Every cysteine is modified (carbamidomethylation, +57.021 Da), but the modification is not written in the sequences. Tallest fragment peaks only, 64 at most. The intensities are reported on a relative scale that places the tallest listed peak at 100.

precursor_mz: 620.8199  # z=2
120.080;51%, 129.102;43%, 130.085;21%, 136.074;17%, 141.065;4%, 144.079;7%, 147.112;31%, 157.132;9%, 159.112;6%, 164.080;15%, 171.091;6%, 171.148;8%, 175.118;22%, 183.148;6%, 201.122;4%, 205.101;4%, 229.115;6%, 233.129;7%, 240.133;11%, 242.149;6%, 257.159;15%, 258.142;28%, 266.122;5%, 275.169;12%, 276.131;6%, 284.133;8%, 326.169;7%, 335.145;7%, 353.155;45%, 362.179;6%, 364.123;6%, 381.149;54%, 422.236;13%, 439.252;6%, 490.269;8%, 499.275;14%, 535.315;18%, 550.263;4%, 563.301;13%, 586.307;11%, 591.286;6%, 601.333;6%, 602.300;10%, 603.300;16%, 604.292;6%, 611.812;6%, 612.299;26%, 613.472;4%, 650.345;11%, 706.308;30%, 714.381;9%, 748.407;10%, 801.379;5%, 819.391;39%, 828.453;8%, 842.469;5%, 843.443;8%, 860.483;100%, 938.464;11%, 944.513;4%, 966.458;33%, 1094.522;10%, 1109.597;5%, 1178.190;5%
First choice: N(+0.98)GAHPLDLFQK
Confidence: 99%
PTMs: deamidation on N1
Chemical formula: C56H85N15O17
Precursor mass error: +0.4 ppm
Cleavages seen: 8 of 10
Order not shown by the fragments: G2-A3, P5-L6
Peak identities: 860.483 [y7]; 381.149 [b4]; 120.080 [imm. F]; 353.155 [a4]; 129.102 [y1-H2O]; 819.391 [b8]; 966.458 [b9]; 147.112 [y1]; 706.308 [b7]; 258.142 [y2-NH3]; 612.299 [precursor-NH3(2+)]; 130.085 [y1-NH3]; 535.315 [y4]; 257.159 [y2-H2O]; 499.275 [y8(2+)]; 563.301 [y10(2+)]; 422.236 [y3]; 275.169 [y2]; 938.464 [a9]; 650.345 [y5]; 1094.522 [b10]; 490.269 [y8-H2O(2+)]; 843.443 [y7-NH3]; 326.169 [internal PLD]; 591.286 [b6]; 364.123 [b4-NH3]; 439.252 [internal PLDL]; 611.812 [precursor-H2O(2+)]; 276.131 [internal FQ]; 229.115 [internal LD]; 842.469 [y7-H2O]; 801.379 [b8-H2O]; 266.122 [internal GAH]; 201.122 [internal LD-CO]

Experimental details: Enzymatic digestion was performed using trypsin. MS instrument: Orbitrap Exploris 480 | fragmentation: HCD.